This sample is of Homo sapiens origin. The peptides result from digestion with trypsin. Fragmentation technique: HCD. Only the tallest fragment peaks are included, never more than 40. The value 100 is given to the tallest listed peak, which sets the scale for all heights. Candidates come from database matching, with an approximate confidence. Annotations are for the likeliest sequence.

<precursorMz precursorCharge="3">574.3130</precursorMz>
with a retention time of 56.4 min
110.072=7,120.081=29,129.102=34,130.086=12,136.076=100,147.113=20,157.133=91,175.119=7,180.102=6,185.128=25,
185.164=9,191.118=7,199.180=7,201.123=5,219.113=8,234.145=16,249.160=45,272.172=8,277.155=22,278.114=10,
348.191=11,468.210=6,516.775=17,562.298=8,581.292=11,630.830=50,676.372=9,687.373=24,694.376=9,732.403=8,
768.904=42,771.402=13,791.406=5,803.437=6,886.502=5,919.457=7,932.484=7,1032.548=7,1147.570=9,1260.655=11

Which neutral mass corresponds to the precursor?
Applying (m/z − 1.00728) × 3 yields 1719.917 Da.

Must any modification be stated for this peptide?
No modification to report.

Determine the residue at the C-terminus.
Lysine [K].

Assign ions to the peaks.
{"147.11": "y1 +K", "234.15": "y2 +S", "676.37": "y6", "791.41": "y7 +D", "919.46": "y8 +Q", "1032.55": "y9 +L", "516.78": "y9^2+", "1147.57": "y10 +D", "1260.66": "y11 +L", "630.83": "y11^2+", "687.37": "y12^2+ +I", "768.90": "y13^2+ +Y", "185.13": "b2 +AI", "348.19": "b3 +Y", "129.10": "y1-18", "130.09": "y1-17", "157.13": "a2", "249.16": "internal IY-28", "277.16": "internal IY", "136.08": "imm(Y)"}

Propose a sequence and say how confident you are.
AIYILDLQDRNTASK, 99%